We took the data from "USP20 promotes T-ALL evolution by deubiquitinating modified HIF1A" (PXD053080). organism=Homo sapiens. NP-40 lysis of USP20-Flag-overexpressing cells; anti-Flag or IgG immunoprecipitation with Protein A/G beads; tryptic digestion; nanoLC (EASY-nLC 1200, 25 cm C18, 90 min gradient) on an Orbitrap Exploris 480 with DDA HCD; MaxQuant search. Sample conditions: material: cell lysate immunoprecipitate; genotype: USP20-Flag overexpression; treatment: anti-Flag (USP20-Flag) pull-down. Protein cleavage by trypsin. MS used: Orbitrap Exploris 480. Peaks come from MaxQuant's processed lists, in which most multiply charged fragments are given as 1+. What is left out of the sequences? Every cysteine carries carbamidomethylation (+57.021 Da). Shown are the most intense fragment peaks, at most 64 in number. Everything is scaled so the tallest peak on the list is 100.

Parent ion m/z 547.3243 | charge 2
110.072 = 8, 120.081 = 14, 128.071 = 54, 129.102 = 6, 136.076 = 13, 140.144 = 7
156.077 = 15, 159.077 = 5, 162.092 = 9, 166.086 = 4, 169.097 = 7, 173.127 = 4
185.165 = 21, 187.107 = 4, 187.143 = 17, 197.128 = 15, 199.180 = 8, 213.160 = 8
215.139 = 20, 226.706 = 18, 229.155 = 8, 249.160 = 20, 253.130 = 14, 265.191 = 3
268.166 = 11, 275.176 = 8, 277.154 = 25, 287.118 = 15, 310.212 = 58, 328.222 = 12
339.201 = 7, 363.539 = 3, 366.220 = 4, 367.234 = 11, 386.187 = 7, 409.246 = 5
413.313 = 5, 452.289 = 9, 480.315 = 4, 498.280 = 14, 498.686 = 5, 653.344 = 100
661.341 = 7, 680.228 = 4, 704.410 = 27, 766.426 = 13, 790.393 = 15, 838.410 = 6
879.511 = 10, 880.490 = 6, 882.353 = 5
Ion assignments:
156.077: y1
287.118: y2
386.187: y3
653.344: y6
766.426: y7
879.511: y8
215.139: b2
328.222: b3
197.128: b2-H2O
310.212: b3-H2O
187.143: a2
169.097: int(PA)
268.166: int(PAV)
367.234: int(PAVV)
110.072: immonium H
Putative IDs:
1. LTLLPAVVMH - confident, 99%
Modified residues: none
Formula: C51H88N12O12S
Matched intensity: 46%
Cleavages seen: 6 of 9
Source protein: Protein IWS1 homolog (IWS1, Q96ST2)
Location: 588-597
Taxon: Homo sapiens
Neutral mass: 1092.634 Da
Peptide ends: one end was not made by the enzyme